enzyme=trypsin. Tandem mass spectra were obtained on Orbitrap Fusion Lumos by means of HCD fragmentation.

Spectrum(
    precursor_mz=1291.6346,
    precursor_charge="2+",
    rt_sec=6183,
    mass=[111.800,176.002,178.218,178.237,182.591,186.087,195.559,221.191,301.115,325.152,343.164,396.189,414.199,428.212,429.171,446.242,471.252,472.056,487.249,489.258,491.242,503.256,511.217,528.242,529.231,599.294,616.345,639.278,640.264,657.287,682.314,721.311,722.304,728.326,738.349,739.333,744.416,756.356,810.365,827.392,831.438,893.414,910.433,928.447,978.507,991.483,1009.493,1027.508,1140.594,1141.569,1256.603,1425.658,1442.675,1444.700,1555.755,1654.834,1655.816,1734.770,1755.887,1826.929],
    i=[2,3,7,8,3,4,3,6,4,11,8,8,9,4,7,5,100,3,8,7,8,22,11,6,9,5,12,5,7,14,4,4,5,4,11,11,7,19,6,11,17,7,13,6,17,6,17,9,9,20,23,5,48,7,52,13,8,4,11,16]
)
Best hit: EVNADQVATVIWDYFSQLGNNAK
Confidence in the match: confident, 99%
PTMs: none
Elemental formula: C115H172N30O38
Calculated monoisotopic mass: 2581.2449 Da
Mass error: +3.8 ppm
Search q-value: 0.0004
Residues the ladder does not order: E1-N3, N20-K23
Assigned peaks:
m/z 186.087: internal-NA
m/z 301.115: internal-NAD
m/z 325.152: b3-H2O
m/z 343.164: b3
m/z 396.189: b4-H2O
m/z 414.199: b4
m/z 446.242: y4
m/z 503.256: y5
m/z 511.217: b5-H2O
m/z 529.231: b5
m/z 616.345: y6
m/z 639.278: b6-H2O
m/z 640.264: b6-NH3
m/z 657.287: b6
m/z 738.349: b7-H2O
m/z 739.333: b7-NH3
m/z 744.416: y7
m/z 756.356: b7
m/z 810.365: b8-NH3
m/z 827.392: b8
m/z 831.438: y8
m/z 910.433: b9-H2O
m/z 928.447: b9
m/z 978.507: y9
m/z 1009.493: b10-H2O
m/z 1027.508: b10
m/z 1140.594: b11
m/z 1141.569: y10
m/z 1256.603: y11
m/z 1425.658: y12-NH3
m/z 1442.675: y12
m/z 1555.755: y13
m/z 1654.834: y14
m/z 1755.887: y15
m/z 1826.929: y16